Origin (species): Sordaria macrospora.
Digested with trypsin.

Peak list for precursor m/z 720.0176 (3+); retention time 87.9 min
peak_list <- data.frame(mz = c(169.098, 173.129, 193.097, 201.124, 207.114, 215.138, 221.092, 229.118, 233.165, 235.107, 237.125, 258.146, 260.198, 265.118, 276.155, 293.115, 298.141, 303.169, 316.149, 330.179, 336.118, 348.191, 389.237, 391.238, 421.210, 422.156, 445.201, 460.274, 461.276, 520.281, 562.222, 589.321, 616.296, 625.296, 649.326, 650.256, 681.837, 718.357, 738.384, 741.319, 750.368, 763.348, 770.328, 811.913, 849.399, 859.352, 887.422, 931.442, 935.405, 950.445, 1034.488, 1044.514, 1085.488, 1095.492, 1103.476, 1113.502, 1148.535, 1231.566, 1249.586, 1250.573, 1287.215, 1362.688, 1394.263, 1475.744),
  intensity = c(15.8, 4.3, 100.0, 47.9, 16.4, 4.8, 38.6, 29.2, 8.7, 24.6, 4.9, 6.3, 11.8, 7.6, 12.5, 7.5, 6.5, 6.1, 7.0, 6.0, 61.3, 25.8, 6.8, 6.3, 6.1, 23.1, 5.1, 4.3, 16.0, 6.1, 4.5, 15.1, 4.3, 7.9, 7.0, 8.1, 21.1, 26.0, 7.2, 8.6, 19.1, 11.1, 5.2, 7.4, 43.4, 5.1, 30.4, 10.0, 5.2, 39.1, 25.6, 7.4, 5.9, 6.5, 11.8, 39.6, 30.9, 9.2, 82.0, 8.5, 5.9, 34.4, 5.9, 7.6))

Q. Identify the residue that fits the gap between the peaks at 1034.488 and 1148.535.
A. gap=114.047; residue=asparagine (N); residue mass=114.043

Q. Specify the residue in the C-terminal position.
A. K = lysine.

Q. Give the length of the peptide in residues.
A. It contains 18 residues.

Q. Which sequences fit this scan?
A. GYDISFLITNFHTEEMLK, 0.90

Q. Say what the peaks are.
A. a2 at 193.10, y10 at 1249.59, b3 at 336.12, internal IS at 201.12, b2 at 221.09, y11 at 1362.69, y9 at 1148.54, y7 at 887.42, internal ISF at 348.19, y8 at 1034.49, internal SF at 235.11, y11²⁺ at 681.84, y6 at 750.37, internal SF-CO at 207.11, internal ISFL at 461.28, y2 at 260.20, y10-H2O at 1231.57, y10²⁺ at 625.30, y12 at 1475.74, y13²⁺ at 811.91, y12²⁺ at 738.38, y5 at 649.33, internal DIS at 316.15, internal DIS-H2O at 298.14, y3 at 391.24, y4 at 520.28, internal ISF-H2O at 330.18, internal IT at 215.14, y10-H2O²⁺ at 616.30, internal IS-CO at 173.13
Apparently also in the isolation window: VEYEELPAIYTMEEAIEK (3+), giving b2 at 229.12, y2 at 276.16, y3 at 389.24, y4 at 460.27, y5 at 589.32, y6 at 718.36, b6 at 763.35, y7 at 849.40, b8 at 931.44, y8 at 950.45